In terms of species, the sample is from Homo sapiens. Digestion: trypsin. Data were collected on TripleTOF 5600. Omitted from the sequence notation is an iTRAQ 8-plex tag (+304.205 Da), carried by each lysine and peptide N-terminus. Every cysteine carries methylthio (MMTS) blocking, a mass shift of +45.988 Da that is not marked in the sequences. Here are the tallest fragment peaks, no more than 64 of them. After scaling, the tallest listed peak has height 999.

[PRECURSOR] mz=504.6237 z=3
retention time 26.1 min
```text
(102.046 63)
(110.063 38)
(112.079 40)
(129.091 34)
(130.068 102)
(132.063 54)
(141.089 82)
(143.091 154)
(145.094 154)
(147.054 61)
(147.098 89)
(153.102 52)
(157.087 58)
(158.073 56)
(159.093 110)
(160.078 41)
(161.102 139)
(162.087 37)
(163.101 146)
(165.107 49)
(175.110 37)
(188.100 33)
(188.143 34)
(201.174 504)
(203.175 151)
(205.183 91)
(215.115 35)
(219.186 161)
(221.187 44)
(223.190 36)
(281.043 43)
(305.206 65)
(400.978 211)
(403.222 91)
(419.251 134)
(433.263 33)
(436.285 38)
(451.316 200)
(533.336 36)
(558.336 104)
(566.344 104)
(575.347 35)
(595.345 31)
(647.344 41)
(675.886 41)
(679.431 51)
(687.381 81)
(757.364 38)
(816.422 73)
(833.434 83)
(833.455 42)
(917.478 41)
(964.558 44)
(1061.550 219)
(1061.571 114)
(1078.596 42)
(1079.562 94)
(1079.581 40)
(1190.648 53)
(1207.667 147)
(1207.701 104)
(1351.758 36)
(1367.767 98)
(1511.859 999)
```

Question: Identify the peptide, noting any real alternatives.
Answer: NREELDK (confidence 98%)

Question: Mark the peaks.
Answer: y1 = 451.316 | y2 = 566.344 | y3 = 679.431 | b1 = 419.251 | b2 = 575.347 | b4 = 833.434 | b6 = 1061.550 | b2-NH3 = 558.336 | b3-NH3 = 687.381 | b4-NH3 = 816.422 | parent = 1511.859

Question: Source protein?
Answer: Keratin, type I cytoskeletal 18 (KRT18, P05783), residues 263 to 269 (shared; other genes: 1).

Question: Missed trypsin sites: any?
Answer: It contains 1, located after R2.

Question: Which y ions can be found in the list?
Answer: y1, y2 and y3.

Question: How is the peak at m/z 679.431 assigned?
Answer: m/z 679.431 is identified as y3, representing the last 3 residues (LDK), charge 1+.